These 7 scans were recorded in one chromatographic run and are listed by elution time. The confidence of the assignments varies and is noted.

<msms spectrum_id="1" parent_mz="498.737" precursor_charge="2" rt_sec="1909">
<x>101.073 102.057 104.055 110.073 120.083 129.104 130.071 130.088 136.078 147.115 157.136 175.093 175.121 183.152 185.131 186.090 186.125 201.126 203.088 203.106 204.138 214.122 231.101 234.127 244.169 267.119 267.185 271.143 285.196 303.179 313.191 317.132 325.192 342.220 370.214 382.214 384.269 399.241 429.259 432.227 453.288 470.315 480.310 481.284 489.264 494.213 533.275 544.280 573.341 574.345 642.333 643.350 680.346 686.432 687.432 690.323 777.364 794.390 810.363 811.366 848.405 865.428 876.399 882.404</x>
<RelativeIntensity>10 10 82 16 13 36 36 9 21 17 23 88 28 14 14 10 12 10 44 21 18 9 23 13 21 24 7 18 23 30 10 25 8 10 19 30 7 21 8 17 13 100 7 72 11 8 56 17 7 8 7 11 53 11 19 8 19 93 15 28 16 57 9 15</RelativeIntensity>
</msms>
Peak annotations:
| m/z | ion |
|---|---|
| 175.121 | y(1) +R |
| 303.179 | y(2) +Q |
| 432.227 | y(3) +E |
| 533.275 | y(4) +T |
| 680.346 | y(5) +F |
| 794.390 | y(6) +N |
| 865.428 | y(7) +A |
| 203.088 | b(2) +MA |
| 317.132 | b(3) +N |
| 777.364 | y(6)-17 |
| 848.405 | y(7)-17 |
| 175.093 | a(2) |
| 186.090 | AN internal |
| 203.106 | TE-28 internal |
| 231.101 | TE internal |
| 101.073 | Q immonium |
| 102.057 | E immonium |
| 104.055 | M immonium |
| 120.083 | F immonium |
Possible sequences:
- MANFTEQR (secure)

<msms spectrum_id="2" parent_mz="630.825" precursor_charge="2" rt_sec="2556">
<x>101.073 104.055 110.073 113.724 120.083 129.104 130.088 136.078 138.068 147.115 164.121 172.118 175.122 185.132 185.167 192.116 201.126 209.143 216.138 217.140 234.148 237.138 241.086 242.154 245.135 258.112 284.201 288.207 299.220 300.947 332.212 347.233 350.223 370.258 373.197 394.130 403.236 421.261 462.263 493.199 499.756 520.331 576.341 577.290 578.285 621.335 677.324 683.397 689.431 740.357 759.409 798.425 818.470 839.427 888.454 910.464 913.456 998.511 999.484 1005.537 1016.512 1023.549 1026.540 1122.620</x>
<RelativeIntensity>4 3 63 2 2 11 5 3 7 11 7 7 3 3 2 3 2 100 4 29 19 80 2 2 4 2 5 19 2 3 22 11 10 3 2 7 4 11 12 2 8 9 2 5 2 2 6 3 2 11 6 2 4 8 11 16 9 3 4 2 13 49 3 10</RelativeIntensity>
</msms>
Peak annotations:
| m/z | ion |
|---|---|
| 175.122 | y(1) +R |
| 288.207 | y(2) +I |
| 403.236 | y(3) +D |
| 759.409 | y(6) +ENL |
| 888.454 | y(7) +E |
| 1016.512 | y(8) +Q |
| 245.135 | b(2) +MI |
| 373.197 | b(3) +Q |
| 998.511 | y(8)-18 |
| 999.484 | y(8)-17 |
| 499.756 | y(8)-18^2 |
| 217.140 | a(2) |
| 101.073 | Q immonium |
| 104.055 | M immonium |
Possible sequences:
- MIQEENLDIR (secure)
Likely interfering peptide: HVLAVYDDLSK, charge 2, m/z 630.34; its peaks: y(1) 147.115, y(2) 234.148, b(2) 237.138, y(3) 347.233, b(3) 350.223, b(4) 421.261, y(4) 462.263, b(5) 520.331, y(5) 577.290, b(6) 683.397, y(6) 740.357, b(7) 798.425, y(7) 839.427, y(8) 910.464, b(8) 913.456, y(9) 1023.549, b(9) 1026.540, y(10) 1122.620

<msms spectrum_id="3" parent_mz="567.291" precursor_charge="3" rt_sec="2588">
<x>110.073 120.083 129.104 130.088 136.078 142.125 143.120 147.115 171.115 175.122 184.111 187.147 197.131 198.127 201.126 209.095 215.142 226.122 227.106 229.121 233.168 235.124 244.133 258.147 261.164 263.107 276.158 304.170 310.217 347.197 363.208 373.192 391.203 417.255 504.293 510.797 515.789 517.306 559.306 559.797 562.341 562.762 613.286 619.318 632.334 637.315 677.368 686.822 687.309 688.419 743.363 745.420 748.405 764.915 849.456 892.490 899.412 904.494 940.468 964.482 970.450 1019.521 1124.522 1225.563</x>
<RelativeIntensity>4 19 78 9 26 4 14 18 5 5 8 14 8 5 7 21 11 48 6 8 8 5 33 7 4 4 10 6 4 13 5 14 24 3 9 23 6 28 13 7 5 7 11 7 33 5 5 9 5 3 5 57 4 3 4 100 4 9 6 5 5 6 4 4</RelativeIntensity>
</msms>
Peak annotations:
| m/z | ion |
|---|---|
| 175.122 | y(1) +R |
| 562.341 | y(5) |
| 677.368 | y(6) +D |
| 748.405 | y(7) +A |
| 849.456 | y(8) +T |
| 964.482 | y(9) +D |
| 1124.522 | y(10) +C[+57.0215] |
| 562.762 | y(10)^2 |
| 1225.563 | y(11) +T |
| 613.286 | y(11)^2 |
| 686.822 | y(12)^2 +F |
| 743.363 | y(13)^2 +L |
| 215.142 | b(2) +IT |
| 197.131 | b(2)-18 |
| 310.217 | b(3)-18 |
| 187.147 | a(2) |
| 120.083 | F immonium |
Possible sequences:
- ITLFTC[+57.0215]DTADATSKR (probable)

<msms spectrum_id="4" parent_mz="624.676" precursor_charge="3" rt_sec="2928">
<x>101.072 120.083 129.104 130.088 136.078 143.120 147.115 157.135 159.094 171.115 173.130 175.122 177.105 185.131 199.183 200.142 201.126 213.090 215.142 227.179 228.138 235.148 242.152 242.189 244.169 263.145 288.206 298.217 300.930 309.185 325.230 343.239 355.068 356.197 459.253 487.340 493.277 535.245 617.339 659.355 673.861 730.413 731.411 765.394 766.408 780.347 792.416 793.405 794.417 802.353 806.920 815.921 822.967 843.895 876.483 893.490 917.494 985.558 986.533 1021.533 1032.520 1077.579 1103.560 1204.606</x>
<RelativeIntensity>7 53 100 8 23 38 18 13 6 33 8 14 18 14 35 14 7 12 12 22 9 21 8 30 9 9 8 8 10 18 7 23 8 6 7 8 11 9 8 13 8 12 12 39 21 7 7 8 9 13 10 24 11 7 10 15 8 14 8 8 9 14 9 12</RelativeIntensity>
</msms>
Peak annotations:
| m/z | ion |
|---|---|
| 175.122 | y(1) +R |
| 487.340 | y(4) +KLA |
| 244.169 | y(4)^2 |
| 731.411 | y(6) +ED |
| 917.494 | y(7) +W |
| 459.253 | y(7)^2 |
| 1032.520 | y(8) +D |
| 1103.560 | y(9) +A |
| 1204.606 | y(10) +T |
| 659.355 | y(11)^2 +L |
| 765.394 | y(13)^2 +PD |
| 815.921 | y(14)^2 +T |
| 242.189 | b(2) +LK |
| 343.239 | b(3) +T |
| 806.920 | y(14)-18^2 |
| 325.230 | b(3)-18 |
| 159.094 | W immonium |
Possible sequences:
- LKTPDLTADWEDKLAR (secure)

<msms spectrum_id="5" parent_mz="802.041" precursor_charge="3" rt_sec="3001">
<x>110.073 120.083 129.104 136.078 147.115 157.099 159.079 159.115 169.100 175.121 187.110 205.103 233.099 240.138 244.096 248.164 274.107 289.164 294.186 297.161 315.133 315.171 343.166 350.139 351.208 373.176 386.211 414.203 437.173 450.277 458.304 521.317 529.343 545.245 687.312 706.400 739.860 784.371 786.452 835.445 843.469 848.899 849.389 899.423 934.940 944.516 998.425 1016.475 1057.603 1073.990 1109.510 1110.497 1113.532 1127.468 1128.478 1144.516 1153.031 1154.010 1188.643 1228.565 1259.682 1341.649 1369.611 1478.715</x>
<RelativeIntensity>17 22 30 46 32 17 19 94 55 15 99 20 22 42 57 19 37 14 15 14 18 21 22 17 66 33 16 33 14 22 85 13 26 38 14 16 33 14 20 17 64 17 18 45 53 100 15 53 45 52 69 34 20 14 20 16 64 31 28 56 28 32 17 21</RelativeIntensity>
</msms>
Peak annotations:
| m/z | ion |
|---|---|
| 147.115 | y(1) +K |
| 294.186 | y(2) +F |
| 351.208 | y(3) +G |
| 450.277 | y(4) +V |
| 521.317 | y(5) +A |
| 706.400 | y(7) +AN |
| 835.445 | y(8) +E |
| 1113.532 | y(10) +YD |
| 1228.565 | y(11) +D |
| 1341.649 | y(12) +I |
| 1478.715 | y(13) +H |
| 739.860 | y(13)^2 |
| 848.899 | y(15)^2 +SM |
| 899.423 | y(16)^2 +T |
| 934.940 | y(17)^2 +A |
| 1016.475 | y(18)^2 +Y |
| 1073.990 | y(19)^2 +D |
| 1109.510 | y(20)^2 +A |
| 1153.031 | y(21)^2 +S |
| 187.110 | b(2) +VS |
| 373.176 | b(4) +AD |
| 129.104 | y(1)-18 |
| 1144.516 | y(21)-17^2 |
| 169.100 | b(2)-18 |
| 240.138 | b(3)-18 |
| 159.115 | a(2) |
| 157.099 | VG internal |
| 159.079 | SA internal |
| 274.107 | SAD internal |
| 315.133 | EAN internal |
| 350.139 | ADY internal |
| 437.173 | SADY internal |
| 110.073 | H immonium |
| 120.083 | F immonium |
| 136.078 | Y immonium |
Possible sequences:
- VSADYATSMHIDYDEANAVGFK (secure)
Likely interfering peptide: GDAVAMITGGAEAPITK, charge 2, m/z 801.42; its peaks: b(3) 244.096, y(2) 248.164, b(4) 343.166, b(5) 414.203, y(4) 458.304, y(5) 529.343, b(6) 545.245, y(8) 786.452, y(9) 843.469, y(10) 944.516, y(11) 1057.603, y(12) 1188.643, y(13) 1259.682

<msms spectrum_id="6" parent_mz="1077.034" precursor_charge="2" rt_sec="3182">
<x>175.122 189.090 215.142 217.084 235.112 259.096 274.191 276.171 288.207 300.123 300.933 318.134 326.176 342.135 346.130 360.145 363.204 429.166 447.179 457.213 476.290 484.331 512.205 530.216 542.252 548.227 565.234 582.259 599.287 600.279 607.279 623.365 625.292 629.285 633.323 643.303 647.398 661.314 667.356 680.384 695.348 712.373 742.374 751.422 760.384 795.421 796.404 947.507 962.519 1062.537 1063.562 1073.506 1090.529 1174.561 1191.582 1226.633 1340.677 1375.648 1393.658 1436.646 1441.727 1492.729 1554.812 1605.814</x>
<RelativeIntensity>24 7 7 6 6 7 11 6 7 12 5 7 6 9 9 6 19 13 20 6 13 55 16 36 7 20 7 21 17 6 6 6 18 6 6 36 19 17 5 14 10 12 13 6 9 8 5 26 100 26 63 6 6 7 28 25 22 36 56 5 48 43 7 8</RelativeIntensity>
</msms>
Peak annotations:
| m/z | ion |
|---|---|
| 175.122 | y(1) +R |
| 274.191 | y(2) +V |
| 1436.646 | y(12) |
| 235.112 | b(2) +YA |
Possible sequences:
- YAVAQALENNESETIMDVR (uncertain)

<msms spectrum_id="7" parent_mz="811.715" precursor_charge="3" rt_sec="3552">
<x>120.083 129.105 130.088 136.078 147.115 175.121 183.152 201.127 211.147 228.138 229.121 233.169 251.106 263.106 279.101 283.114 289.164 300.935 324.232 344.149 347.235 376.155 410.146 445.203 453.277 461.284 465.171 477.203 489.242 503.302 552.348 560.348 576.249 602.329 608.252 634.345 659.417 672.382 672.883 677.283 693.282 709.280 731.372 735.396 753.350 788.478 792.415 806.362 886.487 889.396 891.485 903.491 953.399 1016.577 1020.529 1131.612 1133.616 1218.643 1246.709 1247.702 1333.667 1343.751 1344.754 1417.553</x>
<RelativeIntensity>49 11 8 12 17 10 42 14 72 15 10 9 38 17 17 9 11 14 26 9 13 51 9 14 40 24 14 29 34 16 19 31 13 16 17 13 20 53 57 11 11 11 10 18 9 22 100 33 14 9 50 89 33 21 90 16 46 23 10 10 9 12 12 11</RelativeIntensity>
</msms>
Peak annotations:
| m/z | ion |
|---|---|
| 147.115 | y(1) +K |
| 347.235 | y(3) +SL |
| 560.348 | y(5) +VN |
| 659.417 | y(6) +V |
| 903.491 | y(8) +DE |
| 1016.577 | y(9) +I |
| 1131.612 | y(10) +D |
| 1218.643 | y(11) +S |
| 1333.667 | y(12) +D |
| 693.282 | b(6) |
| 806.362 | b(7) +L |
| 953.399 | b(8) +M[+15.9949] |
| 477.203 | b(8)^2 |
| 608.252 | b(10)^2 +FD |
| 1417.553 | b(12) +SD |
| 709.280 | b(12)^2 |
| 129.105 | y(1)-18 |
| 130.088 | y(1)-17 |
| 889.396 | b(8)-64 |
| 283.114 | a(2) |
| 344.149 | DID internal |
| 410.146 | M[+15.9949]FD internal |
| 465.171 | FDSD internal |
| 120.083 | F immonium |
| 136.078 | Y immonium |
Possible sequences:
- M[+15.9949]YSHGTLM[+15.9949]FDSDIDEVVNSLK (secure)
Likely interfering peptide: DYPLIEVGTMTLNR, charge 2, m/z 811.43; its peaks: y(1) 175.121, b(2) 279.101, y(2) 289.164, b(3) 376.155, b(4) 489.242, y(4) 503.302, b(5) 602.329, y(5) 634.345, b(6) 731.372, y(6) 735.396, y(7) 792.415, y(8) 891.485, y(9) 1020.529, y(10) 1133.616, y(12) 1343.751

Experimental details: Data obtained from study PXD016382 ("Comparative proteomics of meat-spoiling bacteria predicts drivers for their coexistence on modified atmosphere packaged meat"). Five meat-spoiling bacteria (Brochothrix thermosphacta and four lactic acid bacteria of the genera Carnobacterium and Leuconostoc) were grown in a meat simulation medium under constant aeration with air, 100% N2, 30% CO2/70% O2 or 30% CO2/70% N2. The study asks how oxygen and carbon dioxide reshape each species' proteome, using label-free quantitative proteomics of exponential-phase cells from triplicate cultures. The sample: material: bacterial cells; medium: meat simulation medium; time: exponential growth phase. Digestion enzyme: trypsin. Which instrument and fragmentation? Q Exactive HF-X and HCD.